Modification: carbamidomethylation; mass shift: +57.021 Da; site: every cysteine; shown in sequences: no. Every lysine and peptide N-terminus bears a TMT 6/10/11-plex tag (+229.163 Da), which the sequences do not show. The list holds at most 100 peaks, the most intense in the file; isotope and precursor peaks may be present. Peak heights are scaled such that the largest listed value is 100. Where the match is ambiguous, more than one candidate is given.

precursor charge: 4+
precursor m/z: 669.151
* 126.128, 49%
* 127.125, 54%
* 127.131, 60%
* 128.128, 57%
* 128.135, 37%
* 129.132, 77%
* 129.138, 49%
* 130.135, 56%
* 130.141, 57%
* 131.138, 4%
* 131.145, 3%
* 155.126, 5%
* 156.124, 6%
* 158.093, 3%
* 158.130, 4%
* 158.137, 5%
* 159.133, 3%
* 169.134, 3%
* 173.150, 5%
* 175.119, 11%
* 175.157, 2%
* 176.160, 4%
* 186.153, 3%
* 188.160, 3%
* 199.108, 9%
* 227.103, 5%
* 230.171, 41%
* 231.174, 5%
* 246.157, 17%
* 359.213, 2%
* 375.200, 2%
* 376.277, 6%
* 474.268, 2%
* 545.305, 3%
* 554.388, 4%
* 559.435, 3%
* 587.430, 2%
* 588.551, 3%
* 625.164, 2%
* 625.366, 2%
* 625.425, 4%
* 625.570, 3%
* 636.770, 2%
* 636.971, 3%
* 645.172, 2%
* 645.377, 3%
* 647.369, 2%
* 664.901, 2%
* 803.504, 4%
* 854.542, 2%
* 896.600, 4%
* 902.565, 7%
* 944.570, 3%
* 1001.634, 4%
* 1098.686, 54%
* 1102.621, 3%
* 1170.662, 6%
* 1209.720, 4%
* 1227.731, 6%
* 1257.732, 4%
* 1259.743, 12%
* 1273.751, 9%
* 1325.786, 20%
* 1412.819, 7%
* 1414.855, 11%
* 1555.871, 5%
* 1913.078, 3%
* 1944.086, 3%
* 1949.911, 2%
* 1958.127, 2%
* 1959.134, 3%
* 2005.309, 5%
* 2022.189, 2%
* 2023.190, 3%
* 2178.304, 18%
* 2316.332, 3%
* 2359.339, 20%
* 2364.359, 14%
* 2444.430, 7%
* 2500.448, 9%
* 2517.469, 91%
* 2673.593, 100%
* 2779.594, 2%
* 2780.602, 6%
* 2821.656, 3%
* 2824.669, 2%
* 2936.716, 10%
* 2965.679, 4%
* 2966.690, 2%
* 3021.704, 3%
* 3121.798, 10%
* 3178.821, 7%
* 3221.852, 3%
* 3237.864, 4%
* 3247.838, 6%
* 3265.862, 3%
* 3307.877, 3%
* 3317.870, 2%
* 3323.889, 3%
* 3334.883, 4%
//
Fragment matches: 376.277 (y1), 896.600 (y3), 1259.743 (y6), 1958.127 (y10), 359.213 (b1), 1414.855 (b6), 664.901 (prec-NH3++++), 2673.593 (prec), 230.171 (cleaved tag), 126.128 (reporter ion), 127.125 (reporter ion), 127.131 (reporter ion), 128.128 (reporter ion), 128.135 (reporter ion), 129.132 (reporter ion), 129.138 (reporter ion), 130.135 (reporter ion), 130.141 (reporter ion), 131.138 (reporter ion), 131.145 (reporter ion), 231.174 (cleaved tag iso1), 1959.134 (y10 iso1)
Putative peptide: EKPKEDAYEYKK, 90%
PTMs: only the fixed ones; Calculated mass: 2672.5763 Da; Intensity explained: 57%; Source protein: U3 small nucleolar ribonucleoprotein protein MPP10 (MPHOSPH10, O00566); Position in protein: 445-456; Organism: Homo sapiens; Neutral mass: 2672.575 Da

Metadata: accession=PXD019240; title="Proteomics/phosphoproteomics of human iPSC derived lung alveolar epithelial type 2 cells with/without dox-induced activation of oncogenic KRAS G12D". Species sampled: Homo sapiens. Conditions of this sample: strain: iPSC line with NKX2-1 GFP and SFTPC tdTomato reporters; material: iPSC-derived alveolar epithelial type 2 cells; genotype: doxycycline-inducible KRAS G12D in AAVS1; extract: whole proteome; tmt mix: doxycycline vs vehicle. Proteins were proteolysed with trypsin. Which instrument? Q Exactive HF-X. Multiply charged fragments may be listed at their singly charged m/z, since the data were charge-deconvoluted.